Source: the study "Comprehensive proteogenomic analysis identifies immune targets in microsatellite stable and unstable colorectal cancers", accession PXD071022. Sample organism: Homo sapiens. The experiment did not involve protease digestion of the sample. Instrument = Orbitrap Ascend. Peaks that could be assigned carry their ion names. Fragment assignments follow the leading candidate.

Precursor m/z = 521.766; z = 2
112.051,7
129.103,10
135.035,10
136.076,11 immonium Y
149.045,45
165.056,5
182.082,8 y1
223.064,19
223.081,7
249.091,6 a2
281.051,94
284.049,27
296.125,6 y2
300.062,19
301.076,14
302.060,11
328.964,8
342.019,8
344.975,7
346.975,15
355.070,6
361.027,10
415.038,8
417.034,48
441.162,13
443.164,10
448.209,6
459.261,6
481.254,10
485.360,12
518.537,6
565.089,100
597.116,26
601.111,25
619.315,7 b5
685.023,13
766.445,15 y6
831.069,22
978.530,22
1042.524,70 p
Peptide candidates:
* M(ox)ETKIKNY	fairly confident
Modified residues: oxidation on M1 | Formula: C45H75N11O15S | Calculated mass: 1041.5165 Da | Bonds covered: 4 of 7 | Taxon: Homo sapiens | Observed mass: 1041.517 Da